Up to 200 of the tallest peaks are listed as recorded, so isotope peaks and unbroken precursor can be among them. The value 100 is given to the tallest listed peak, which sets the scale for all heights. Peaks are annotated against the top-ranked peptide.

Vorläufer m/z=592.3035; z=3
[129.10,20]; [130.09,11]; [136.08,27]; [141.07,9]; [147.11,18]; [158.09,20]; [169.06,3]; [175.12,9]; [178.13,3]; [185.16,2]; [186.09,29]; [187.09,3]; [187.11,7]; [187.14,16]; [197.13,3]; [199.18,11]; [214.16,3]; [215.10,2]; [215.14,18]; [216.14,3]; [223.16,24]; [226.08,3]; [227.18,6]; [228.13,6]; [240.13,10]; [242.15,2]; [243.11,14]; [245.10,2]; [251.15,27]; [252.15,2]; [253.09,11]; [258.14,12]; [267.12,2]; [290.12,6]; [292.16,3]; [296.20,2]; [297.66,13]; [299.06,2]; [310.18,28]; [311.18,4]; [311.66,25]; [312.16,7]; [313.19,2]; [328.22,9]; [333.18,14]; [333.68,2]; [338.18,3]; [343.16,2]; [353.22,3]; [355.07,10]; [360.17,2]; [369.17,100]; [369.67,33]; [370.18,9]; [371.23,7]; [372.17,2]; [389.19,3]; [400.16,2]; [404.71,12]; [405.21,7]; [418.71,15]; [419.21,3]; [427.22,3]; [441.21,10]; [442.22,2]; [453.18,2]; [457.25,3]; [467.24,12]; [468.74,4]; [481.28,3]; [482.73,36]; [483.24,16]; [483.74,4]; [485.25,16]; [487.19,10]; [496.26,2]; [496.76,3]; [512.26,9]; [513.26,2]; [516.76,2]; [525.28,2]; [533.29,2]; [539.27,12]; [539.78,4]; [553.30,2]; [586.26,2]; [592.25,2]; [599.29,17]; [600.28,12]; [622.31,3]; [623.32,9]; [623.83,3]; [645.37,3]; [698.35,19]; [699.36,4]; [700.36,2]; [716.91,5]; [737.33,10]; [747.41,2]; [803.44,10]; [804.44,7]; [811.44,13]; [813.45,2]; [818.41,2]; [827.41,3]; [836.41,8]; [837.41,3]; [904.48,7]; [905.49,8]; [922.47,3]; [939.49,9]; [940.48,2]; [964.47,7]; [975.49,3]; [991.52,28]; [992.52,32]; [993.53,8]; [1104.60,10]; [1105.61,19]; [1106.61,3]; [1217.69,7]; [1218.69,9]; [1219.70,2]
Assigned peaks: 129.10 y1-H2O, 130.09 y1-NH3, 136.08 imm(Y), 147.11 y1, 187.11 int VS, 214.16 int QI-CO, 215.10 int DV, 223.16 a2, 228.13 int VQ, 240.13 int VSA-H2O, 242.15 int QI, 251.15 b2, 252.15 b2 isotope, 253.09 int HD, 258.14 int VSA, 290.12 int SAM, 292.16 y2-H2O, 310.18 y2, 311.18 y2 isotope, 311.66 b5(2+), 312.16 b5(2+) isotope, 338.18 b3, 343.16 int DVQ, 360.17 b6-H2O(2+), 369.17 b6(2+), 369.67 b6(2+) isotope, 370.18 b6(2+) 2nd isotope, 371.23 int IVSA, 372.17 int SFH, 389.19 int VSAM, 400.16 int FHD, 418.71 b7(2+), 419.21 b7(2+) isotope, 441.21 y3, 442.22 y3 isotope, 453.18 int SAMY, 457.25 a4, 467.24 b4-H2O, 482.73 b8(2+), 483.24 b8(2+) isotope, 483.74 b8(2+) 2nd isotope, 485.25 b4, 487.19 int SFHD, 512.26 y4, 513.26 y4 isotope, 539.27 b9(2+), 539.78 b9(2+) isotope, 599.29 y5, 622.31 b5, 623.32 b11-H2O(2+), 623.83 b11-H2O(2+) isotope, 698.35 y6, 699.36 y6 isotope, 700.36 y6 2nd isotope, 737.33 b6, 811.44 y7, 836.41 b7, 837.41 b7 isotope, 922.47 y8-NH3, 939.49 y8, 964.47 b8
Sequence: HLSFHDVQIVSAMYK (confidence 0.99)
PTMs: none
Formula: C81H123N21O22S
Order not fixed by the main ion series: H1-L2
Another precursor seems to contribute: NAGVTLLISTGTLNKDR [z=3] - 175.12 y1, 186.09 b2, 243.11 b3, 645.37 y5, 803.44 y7, 904.48 y8, 991.52 y9, 1104.60 y10

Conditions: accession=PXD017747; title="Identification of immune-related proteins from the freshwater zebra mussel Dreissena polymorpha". Species: Dreissena polymorpha. enzyme=trypsin. Mass spectrometer used: Q Exactive HF.